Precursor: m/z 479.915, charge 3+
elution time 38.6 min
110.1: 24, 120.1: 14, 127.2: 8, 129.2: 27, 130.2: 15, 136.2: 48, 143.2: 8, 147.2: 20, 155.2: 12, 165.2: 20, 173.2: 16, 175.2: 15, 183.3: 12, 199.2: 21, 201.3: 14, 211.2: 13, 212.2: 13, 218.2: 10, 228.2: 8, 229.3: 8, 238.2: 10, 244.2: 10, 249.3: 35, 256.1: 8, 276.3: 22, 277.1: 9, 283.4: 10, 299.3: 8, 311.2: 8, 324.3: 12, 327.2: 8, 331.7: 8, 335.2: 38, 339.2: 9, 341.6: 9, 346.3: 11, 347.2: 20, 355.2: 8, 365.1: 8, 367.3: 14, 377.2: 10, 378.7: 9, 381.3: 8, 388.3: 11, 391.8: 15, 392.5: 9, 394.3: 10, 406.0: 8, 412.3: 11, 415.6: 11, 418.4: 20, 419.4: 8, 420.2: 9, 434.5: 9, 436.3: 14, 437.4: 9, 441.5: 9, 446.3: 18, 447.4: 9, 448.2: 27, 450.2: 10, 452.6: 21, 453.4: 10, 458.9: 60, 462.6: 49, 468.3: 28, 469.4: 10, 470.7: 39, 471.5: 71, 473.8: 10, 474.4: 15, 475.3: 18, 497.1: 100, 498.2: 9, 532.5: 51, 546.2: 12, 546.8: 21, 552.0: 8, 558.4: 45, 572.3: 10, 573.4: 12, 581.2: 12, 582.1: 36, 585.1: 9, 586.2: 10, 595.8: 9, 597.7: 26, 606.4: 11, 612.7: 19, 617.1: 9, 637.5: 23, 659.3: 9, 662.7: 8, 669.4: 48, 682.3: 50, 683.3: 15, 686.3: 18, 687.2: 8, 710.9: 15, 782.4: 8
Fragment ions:
110.1: immonium H
120.1: a1
175.2: y1
276.3: b2
335.2: y6++
346.3: y3
347.2: b3
391.8: y7++
446.3: b4
475.3: y4
497.1: y9++
532.5: y5
582.1: y11++
669.4: y6
782.4: y7
First choice: M[Oxidation]QAVPLLHGEGNR (prob. 99%)
PTMs: oxidation on M1; Elemental formula: C60H100N20O19S; Monoisotopic mass: 1436.7194 Da; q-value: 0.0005; Source protein: Aryl-hydrocarbon-interacting protein-like 1 (Aipl1, Q924K1); Protein positions: 175-187; Taxon: Mus musculus; Neutral mass: 1436.723 Da; Residues whose order the peaks leave open: M1-Q2, P5-L6, G11-N12

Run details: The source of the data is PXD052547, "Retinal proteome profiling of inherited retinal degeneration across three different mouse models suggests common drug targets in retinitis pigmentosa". Taxon: Mus musculus. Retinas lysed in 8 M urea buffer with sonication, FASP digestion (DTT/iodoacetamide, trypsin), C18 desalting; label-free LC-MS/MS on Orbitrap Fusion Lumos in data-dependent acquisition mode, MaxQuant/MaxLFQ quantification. Conditions of this sample: material: retina; genotype: RhoP23H/WT heterozygous; health: retinitis pigmentosa model (autosomal dominant). Digestion was done with trypsin. The spectra come from Orbitrap Fusion Lumos, and fragmentation was by HCD. Fragments were measured at unit resolution, so match them within 0.5 m/z.